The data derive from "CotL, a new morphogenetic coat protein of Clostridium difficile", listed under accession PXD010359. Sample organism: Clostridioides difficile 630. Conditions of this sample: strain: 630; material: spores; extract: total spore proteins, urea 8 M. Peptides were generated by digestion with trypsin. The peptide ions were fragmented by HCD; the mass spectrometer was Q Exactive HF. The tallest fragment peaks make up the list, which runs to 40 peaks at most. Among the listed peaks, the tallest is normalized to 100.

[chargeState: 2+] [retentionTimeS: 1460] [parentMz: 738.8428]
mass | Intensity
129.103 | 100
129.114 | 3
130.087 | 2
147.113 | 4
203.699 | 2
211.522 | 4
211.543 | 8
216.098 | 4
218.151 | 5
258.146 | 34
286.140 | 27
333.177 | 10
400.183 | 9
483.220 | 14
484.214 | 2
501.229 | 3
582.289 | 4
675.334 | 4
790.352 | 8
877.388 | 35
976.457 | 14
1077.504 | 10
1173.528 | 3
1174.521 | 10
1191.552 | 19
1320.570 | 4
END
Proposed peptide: (+57.02)-VENTVSDENVDAK
How sure: 50%
Close rivals: VE(+57.02)NTVSDENVDAK (15%)
Measured neutral mass: 1475.671 Da
Peak identities for the leading candidate:
147.113	y1
218.151	y2
333.177	y3
675.334	y6
790.352	y7
877.388	y8
976.457	y9
1077.504	y10
1191.552	y11
286.140	b2
400.183	b3
501.229	b4
130.087	y1-NH3
1173.528	y11-H2O
1174.521	y11-NH3
483.220	b4-H2O
582.289	b5-H2O
129.103	a1
258.146	a2
216.098	internal NT